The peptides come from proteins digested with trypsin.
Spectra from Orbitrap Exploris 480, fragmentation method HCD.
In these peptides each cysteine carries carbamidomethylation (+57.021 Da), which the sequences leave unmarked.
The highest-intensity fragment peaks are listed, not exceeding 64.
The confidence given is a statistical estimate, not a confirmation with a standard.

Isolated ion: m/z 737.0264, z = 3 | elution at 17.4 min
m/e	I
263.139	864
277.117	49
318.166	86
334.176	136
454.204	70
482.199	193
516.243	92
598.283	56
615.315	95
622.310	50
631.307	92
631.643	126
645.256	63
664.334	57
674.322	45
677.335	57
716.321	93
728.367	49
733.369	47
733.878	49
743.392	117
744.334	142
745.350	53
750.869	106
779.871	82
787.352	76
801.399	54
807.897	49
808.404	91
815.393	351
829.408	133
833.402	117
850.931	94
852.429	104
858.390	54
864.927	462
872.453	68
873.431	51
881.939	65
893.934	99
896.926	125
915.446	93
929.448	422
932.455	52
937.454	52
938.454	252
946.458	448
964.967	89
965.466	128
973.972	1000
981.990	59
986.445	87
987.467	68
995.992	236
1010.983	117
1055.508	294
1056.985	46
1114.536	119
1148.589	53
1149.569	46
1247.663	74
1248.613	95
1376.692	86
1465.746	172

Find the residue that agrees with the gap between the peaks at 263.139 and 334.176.
The distance between the peaks is 71.037, which fits the residue mass of alanine (A), 71.037.

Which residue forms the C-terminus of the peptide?
The residue is alanine (A).

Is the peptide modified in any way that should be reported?
No, there is none to report.

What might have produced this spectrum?
1) VYAGDTHPHAAQKPAAFEVEA [0.99]

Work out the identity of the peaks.
- 318.166: y3
- 833.402: y8
- 1465.746: y14
- 733.369: y14^2+
- 852.429: y16^2+
- 938.454: y18^2+
- 973.972: y19^2+
- 1055.508: y20^2+
- 263.139: b2
- 334.176: b3
- 744.334: b7
- 808.404: b16^2+
- 881.939: b17^2+
- 946.458: b18^2+
- 995.992: b19^2+
- 815.393: y8-18
- 929.448: y18-18^2+
- 964.967: y19-18^2+
- 965.466: y19-17^2+
- 516.243: b10-18^2+
- 728.367: b14-18^2+
- 873.431: b17-17^2+
- 937.454: b18-18^2+
- 277.117: internal FE
- 615.315: internal PAAFEV
- 733.878: y14^2+ isotope

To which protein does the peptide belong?
Large ribosomal subunit protein uL13 (rplM, Q1DAU5), residues 131 to 151.